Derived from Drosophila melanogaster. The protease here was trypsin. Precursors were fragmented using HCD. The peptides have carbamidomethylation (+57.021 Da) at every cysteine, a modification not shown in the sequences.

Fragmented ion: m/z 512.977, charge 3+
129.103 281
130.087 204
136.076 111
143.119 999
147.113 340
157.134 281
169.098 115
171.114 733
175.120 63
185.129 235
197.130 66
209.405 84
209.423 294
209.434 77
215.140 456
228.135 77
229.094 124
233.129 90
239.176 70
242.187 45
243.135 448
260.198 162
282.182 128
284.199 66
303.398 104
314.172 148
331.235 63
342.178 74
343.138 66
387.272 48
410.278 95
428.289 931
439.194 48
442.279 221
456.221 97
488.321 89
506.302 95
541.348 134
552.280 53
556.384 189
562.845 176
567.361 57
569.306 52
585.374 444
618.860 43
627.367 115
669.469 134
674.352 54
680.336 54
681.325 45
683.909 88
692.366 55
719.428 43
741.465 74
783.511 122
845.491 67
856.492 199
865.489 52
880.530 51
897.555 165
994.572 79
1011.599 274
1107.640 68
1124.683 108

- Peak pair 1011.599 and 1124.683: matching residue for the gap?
  The separation is 113.084, consistent with leucine or isoleucine (L/I) at residue mass 113.084.

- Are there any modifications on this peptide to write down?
  No, none to report.

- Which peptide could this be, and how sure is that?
  VALELNNNLKPAIK
Confidence in the match: 0.99

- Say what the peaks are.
  129.103 [y1-H2O+]; 130.087 [y1-NH3+]; 143.119 [a2+]; 147.113 [y1+]; 157.134 [internal AL-CO]; 169.098 [internal PA]; 171.114 [b2+]; 185.129 [internal AL]; 215.140 [internal LE-CO]; 228.135 [internal LN]; 229.094 [internal NN]; 242.187 [y2-H2O+]; 243.135 [internal LE]; 260.198 [y2+]; 282.182 [internal PAI]; 284.199 [b3+]; 314.172 [internal ALE]; 331.235 [y3+]; 342.178 [internal LNN]; 343.138 [internal NNN]; 410.278 [y4-H2O+]; 428.289 [y4+]; 456.221 [internal LNNN]; 506.302 [y9++]; 556.384 [y5+]; 562.845 [y10++]; 627.367 [y11++]; 669.469 [y6+]; 683.909 [y12++]; 719.428 [y13++]; 783.511 [y7+]; 880.530 [y8-NH3+]; 897.555 [y8+]; 994.572 [y9-NH3+]; 1011.599 [y9+]; 1124.683 [y10+]

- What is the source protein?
  fumarate hydratase (Fum1, Q8SXM1), residues 184 to 197.

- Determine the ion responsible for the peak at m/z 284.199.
  Assignment for m/z 284.199: b3+, i.e. the first 3 residues (VAL), charge 1+.